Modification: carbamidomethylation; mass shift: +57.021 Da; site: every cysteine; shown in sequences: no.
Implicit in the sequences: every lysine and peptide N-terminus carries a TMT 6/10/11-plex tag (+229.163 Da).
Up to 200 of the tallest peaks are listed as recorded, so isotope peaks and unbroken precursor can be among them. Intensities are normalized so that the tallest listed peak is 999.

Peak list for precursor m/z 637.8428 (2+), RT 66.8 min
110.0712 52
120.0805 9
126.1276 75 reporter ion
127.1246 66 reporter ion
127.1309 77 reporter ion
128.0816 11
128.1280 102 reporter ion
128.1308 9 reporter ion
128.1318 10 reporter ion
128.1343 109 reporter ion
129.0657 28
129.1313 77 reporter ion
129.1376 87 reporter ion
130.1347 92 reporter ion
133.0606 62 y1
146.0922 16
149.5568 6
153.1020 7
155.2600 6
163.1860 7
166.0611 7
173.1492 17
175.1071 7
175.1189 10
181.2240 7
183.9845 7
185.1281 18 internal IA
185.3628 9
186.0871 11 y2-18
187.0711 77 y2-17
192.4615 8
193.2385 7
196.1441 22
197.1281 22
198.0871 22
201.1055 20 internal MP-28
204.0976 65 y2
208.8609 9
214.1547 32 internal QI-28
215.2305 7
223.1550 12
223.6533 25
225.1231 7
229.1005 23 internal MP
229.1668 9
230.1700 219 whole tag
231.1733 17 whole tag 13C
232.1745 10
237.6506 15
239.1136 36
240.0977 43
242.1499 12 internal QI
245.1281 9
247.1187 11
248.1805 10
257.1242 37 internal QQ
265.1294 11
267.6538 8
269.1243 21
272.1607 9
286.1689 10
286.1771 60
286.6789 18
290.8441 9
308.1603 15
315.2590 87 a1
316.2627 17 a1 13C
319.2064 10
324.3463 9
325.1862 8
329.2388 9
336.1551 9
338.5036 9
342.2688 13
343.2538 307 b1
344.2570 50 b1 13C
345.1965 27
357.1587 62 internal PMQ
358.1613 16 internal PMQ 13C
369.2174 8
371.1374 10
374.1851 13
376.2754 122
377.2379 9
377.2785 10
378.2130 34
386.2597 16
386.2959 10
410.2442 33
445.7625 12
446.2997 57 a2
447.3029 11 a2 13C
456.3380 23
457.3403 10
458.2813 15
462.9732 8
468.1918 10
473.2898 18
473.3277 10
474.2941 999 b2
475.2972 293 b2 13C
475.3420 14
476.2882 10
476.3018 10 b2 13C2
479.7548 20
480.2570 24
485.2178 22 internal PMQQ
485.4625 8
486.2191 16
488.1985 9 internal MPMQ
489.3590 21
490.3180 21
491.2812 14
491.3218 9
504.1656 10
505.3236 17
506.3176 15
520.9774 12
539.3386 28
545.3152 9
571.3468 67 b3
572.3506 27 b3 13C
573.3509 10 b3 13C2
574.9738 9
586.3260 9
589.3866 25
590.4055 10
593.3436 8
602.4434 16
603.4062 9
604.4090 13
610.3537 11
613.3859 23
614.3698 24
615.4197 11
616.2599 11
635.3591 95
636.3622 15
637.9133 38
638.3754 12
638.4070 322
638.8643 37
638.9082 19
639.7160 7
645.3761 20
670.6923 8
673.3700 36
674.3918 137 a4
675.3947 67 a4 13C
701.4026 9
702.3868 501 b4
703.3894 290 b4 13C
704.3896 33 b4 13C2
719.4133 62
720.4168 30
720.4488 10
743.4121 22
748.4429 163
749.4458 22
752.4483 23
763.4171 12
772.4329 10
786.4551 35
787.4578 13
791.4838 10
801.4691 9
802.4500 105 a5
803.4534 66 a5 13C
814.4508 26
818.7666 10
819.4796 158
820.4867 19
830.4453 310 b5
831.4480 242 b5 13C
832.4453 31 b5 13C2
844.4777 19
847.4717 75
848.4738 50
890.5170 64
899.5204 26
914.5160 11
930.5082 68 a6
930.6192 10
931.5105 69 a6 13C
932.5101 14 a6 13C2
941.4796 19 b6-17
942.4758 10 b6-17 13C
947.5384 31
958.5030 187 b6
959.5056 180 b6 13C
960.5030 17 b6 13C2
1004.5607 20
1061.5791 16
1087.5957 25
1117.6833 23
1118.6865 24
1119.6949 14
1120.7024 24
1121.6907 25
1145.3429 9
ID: LMPMQQIAN
Chance of being right: 99%
Calculated mass: 1273.6726 Da
Mass error: -1.2 ppm
Intensity explained: 64%
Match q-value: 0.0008
Protein: Succinyl-CoA:3-ketoacid coenzyme A transferase 1, mitochondrial (OXCT1, P55809)
Residues: 512-520
Species: Homo sapiens
Order not shown by the fragments: none

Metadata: Species listed for the study: Homo sapiens and Bos taurus. The proteins underwent trypsin digestion. Note that the data were acquired on Orbitrap Fusion Lumos with HCD fragmentation.